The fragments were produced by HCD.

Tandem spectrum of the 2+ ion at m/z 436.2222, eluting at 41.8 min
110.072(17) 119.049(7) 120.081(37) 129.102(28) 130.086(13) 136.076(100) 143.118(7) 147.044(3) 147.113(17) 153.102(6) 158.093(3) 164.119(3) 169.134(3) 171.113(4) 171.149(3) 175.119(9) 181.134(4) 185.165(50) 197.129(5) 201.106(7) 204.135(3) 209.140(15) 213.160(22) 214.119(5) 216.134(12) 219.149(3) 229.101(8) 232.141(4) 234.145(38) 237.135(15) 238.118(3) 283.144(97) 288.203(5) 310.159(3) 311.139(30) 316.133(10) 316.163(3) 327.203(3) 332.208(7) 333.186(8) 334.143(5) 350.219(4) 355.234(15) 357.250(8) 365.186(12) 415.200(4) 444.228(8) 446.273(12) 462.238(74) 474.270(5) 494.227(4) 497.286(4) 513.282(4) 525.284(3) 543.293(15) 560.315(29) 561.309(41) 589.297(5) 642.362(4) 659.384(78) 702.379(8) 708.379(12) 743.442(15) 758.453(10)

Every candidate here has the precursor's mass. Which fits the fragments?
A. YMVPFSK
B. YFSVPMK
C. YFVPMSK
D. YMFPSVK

Choose C, YFVPMSK. Series b and y, matched ions: 3 for A, 5 for B, 7 for C and 2 for D.

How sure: firm
Peak labels: 120.081: imm. F; 129.102: y1-H2O; 130.086: y1-NH3; 136.076: imm. Y; 147.113: y1; 169.134: int. VP-CO; 197.129: int. VP; 201.106: int. PM-CO; 216.134: y2-H2O; 229.101: int. PM; 234.145: y2; 283.144: a2; 311.139: b2; 316.133: int. PMS; 365.186: y3; 415.200: int. VPMS; 444.228: y4-H2O; 462.238: y4; 543.293: y5-H2O; 561.309: y5; 708.379: y6